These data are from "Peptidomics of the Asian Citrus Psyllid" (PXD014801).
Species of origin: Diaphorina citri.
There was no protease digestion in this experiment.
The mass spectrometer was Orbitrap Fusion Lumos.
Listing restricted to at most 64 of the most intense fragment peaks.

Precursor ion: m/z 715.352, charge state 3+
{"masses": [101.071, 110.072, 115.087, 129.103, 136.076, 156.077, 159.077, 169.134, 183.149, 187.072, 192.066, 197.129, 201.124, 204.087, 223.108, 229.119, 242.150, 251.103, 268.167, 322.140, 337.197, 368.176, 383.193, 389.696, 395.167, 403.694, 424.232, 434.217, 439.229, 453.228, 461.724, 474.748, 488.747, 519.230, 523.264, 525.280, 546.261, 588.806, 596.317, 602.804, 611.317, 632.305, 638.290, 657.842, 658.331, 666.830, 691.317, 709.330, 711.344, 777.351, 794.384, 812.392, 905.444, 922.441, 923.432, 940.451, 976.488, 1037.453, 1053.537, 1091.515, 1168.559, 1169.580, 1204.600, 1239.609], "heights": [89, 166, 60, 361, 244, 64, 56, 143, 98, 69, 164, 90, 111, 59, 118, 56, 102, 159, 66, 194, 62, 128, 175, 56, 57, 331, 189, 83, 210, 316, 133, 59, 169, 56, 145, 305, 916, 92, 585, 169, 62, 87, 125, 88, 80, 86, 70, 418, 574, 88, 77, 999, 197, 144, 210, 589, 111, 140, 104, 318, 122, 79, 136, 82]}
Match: DAKHADAPVADLQTDATSRY-[-0.9840]
Confidence in the match: 99%
Modifications: amidation on the C-terminus
Calculated monoisotopic mass: 2143.0294 Da
Bond coverage: 15 of 19
Protein's organism: Diaphorina citri
Ions assigned: y2 +RY-[-0.9840] = 337.197; y3 +S = 424.232; y4 +T = 525.280; y5 +A = 596.317; y6 +D = 711.344; y7 +T = 812.392; y8 +Q = 940.451; y9 +L = 1053.537; y10 +D = 1168.559; y11 +A = 1239.609; b2 +DA = 187.072; b5 +KHA = 523.264; b6 +D = 638.290; b7 +A = 709.330; b8(2+) +P = 403.694; b9 +V = 905.444; b9(2+) = 453.228; b10 +A = 976.488; b10(2+) = 488.747; b11 +D = 1091.515; b11(2+) = 546.261; b12 +L = 1204.600; b12(2+) = 602.804; b13(2+) +Q = 666.830; y7-18 = 794.384; y8-18 = 922.441; y8-17 = 923.432; y8-18(2+) = 461.724; b4-18 = 434.217; b7-18 = 691.317; a2 = 159.077; PV-28 internal = 169.134; PV internal = 197.129; DL-28 internal = 201.124; DL internal = 229.119; LQ internal = 242.150; APV internal = 268.167; DAPV internal = 383.193; HADA internal = 395.167; imm(Q) = 101.071; imm(H) = 110.072; imm(Y) = 136.076